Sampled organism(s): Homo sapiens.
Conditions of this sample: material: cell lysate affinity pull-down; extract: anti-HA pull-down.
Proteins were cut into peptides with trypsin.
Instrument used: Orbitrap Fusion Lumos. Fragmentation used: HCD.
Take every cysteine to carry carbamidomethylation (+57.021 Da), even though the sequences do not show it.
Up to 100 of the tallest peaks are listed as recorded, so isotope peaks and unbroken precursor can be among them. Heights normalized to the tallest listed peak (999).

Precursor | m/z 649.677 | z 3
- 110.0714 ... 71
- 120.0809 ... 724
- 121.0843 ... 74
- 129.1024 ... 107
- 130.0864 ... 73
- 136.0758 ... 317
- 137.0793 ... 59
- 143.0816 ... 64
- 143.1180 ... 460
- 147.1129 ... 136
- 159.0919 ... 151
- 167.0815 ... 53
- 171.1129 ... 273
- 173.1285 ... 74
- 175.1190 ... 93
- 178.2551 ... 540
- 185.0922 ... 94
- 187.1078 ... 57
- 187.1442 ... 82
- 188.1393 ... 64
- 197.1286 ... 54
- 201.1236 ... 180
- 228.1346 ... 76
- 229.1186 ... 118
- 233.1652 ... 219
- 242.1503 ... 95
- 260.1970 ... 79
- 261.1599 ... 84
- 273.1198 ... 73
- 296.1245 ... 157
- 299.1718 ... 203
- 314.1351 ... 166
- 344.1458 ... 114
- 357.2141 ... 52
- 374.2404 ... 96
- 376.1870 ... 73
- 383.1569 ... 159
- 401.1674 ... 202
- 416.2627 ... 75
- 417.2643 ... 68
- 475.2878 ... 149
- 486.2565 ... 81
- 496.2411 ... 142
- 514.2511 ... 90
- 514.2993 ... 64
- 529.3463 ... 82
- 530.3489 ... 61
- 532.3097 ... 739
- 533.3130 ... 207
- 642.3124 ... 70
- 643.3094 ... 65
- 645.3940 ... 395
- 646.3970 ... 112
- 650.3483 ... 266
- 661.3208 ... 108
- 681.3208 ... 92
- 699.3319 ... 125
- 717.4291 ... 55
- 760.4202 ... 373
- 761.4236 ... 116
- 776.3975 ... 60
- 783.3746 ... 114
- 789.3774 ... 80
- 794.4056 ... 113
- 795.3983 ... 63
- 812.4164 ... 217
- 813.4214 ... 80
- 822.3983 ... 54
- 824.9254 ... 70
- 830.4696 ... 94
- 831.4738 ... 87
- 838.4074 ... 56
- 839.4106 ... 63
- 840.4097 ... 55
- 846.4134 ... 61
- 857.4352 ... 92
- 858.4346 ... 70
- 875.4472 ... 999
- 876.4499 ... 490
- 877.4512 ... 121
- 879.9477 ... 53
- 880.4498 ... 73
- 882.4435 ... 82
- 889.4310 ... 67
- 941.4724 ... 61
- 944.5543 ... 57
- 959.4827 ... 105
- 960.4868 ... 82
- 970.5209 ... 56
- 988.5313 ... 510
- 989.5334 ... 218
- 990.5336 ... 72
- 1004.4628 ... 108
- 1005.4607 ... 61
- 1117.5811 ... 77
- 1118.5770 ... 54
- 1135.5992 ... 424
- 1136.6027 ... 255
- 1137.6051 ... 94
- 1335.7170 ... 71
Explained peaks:
- y1 +K, 147.11
- y2 +L, 260.20
- y3 +N, 374.24
- y4 +T, 475.29
- y5 +G, 532.31
- y6 +L, 645.39
- y7 +D, 760.42
- y8 +D, 875.45
- y9 +L, 988.53
- y10 +F, 1135.60
- y12 +SI, 1335.72
- y14++ +SE, 776.40
- y15++ +P, 824.93
- b2 +GL, 171.11
- b3 +Q, 299.17
- b7, 699.33
- b8 +I, 812.42
- b9 +F, 959.48
- y1-H2O, 129.10
- y1-NH3, 130.09
- y3-NH3, 357.21
- y5-H2O, 514.30
- y8-H2O, 857.44
- y9-H2O, 970.52
- y9-NH3++, 486.26
- y10-H2O, 1117.58
- y16-H2O++, 879.95
- y16-NH3++, 880.45
- b7-H2O, 681.32
- b8-H2O, 794.41
- b9-H2O, 941.47
- a2, 143.12
- int PS-H2O, 167.08
- int SI-CO, 173.13
- int PS, 185.09
- int SI, 201.12
- int NL, 228.13
- int LD, 229.12
- int IF-CO, 233.17
- int LQ, 242.15
- int IF, 261.16
- int GTN, 273.12
- int PSE-H2O, 296.12
- int PSE, 314.14
- int LDD, 344.15
- int FLD, 376.19
- int PSES, 401.17
- int PSESI, 514.25
- int PSESIF, 661.32
- F immonium, 120.08
- F immonium 13C, 121.08
- y5 13C, 533.31
- y6 13C, 646.40
- y7 13C, 761.42
- b8 13C, 813.42
- y8-H2O 13C, 858.43
- y8 13C, 876.45
- y8 13C2, 877.45
- b9 13C, 960.49
- y9 13C, 989.53
- y9 13C2, 990.53
- y10-H2O 13C, 1118.58
- y10 13C, 1136.60
- y10 13C2, 1137.61
Assignment: GLQPSESIFLDDLGTNLK [99%]
Mods: none
Elemental formula: C86H139N21O30
Calculated monoisotopic mass: 1945.9997 Da
Explained intensity: 75%
Bonds covered: 15 of 17
Protein: Acyl-CoA dehydrogenase family member 10 (ACAD10, Q6JQN1)
Cleavage: one end was not made by the enzyme
Order taken from the database: G1-L2, S5-E6